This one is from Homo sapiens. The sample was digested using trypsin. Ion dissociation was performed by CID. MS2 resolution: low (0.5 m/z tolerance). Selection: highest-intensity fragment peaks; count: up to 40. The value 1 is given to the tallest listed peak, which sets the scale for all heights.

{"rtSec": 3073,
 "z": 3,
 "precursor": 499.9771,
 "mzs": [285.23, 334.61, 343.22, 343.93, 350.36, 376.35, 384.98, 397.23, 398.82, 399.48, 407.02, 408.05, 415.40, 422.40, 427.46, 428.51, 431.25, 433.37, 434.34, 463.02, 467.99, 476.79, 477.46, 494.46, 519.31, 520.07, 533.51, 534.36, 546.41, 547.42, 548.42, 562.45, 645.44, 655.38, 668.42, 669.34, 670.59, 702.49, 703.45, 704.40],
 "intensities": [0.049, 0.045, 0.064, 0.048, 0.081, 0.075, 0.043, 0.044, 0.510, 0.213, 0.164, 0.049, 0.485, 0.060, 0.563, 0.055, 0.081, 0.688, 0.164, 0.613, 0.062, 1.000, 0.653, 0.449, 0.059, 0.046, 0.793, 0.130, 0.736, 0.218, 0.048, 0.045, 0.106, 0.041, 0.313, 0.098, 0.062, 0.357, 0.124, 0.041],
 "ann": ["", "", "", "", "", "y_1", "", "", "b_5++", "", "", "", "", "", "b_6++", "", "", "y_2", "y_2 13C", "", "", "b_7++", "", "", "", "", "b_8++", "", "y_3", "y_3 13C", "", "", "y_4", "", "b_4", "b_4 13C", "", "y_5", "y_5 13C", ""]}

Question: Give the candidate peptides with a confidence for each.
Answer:
* [TMT6plex]-LTSHQGVLGK[TMT6plex] [0.99]

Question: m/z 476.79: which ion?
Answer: The peak at m/z 476.79 belongs to b_7++, i.e. the first 7 residues (LTSHQGV), charge 2+.